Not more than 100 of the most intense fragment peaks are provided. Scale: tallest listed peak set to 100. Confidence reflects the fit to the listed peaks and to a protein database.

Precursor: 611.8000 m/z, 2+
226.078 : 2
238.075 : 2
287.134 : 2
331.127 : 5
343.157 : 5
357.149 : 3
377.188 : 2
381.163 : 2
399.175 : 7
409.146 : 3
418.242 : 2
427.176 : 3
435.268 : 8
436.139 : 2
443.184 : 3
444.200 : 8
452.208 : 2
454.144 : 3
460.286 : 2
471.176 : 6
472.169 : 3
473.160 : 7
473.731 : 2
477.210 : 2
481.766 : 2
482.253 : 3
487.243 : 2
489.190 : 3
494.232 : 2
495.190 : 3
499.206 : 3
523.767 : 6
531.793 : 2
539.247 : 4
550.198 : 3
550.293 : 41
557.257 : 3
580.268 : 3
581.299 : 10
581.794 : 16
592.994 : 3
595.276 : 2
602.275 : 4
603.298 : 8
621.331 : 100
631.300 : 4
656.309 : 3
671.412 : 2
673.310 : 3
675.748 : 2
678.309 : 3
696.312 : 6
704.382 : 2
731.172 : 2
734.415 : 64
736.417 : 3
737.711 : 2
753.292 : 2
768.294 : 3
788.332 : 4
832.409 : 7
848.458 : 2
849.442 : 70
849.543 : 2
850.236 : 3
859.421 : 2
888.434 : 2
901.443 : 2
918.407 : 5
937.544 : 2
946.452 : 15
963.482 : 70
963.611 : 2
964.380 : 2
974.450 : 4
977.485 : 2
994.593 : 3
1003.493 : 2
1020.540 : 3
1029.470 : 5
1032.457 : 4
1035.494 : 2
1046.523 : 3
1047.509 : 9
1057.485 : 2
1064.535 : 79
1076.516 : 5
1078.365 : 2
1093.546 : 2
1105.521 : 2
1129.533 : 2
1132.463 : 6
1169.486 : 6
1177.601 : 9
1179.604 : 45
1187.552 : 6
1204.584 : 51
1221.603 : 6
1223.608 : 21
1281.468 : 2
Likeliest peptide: SATNDLADFLR [99%]
Modifications: none; Elemental formula: C52H83N15O19; Explained intensity: 58%; Backbone bonds with an ion: 7 of 10; Neutral mass: 1221.585 Da; Residues whose order the peaks leave open: S1-A2, F9-R11
Ion assignments: y3 at 435.268, y4 at 550.293, y5 at 621.331, y6 at 734.415, y7 at 849.442, y8 at 963.482, y9 at 1064.535, b5 at 489.190, b6 at 602.275, b7 at 673.310, b8 at 788.332, y3-NH3 at 418.242, y7-NH3 at 832.409, y8-NH3 at 946.452, y8-NH3^2 at 473.731, y9-H2O at 1046.523, y9-NH3 at 1047.509, y9-H2O^2 at 523.767, b5-H2O at 471.176, b5-NH3 at 472.169, internal-ATN at 287.134, internal-NDL at 343.157

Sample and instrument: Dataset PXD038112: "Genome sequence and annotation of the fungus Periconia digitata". Sample organism: Periconia digitata. Sample conditions: strain: Y3 (CNCM I-4278); material: mycelium. Digestion protease: trypsin. Analysis was carried out on timsTOF Pro.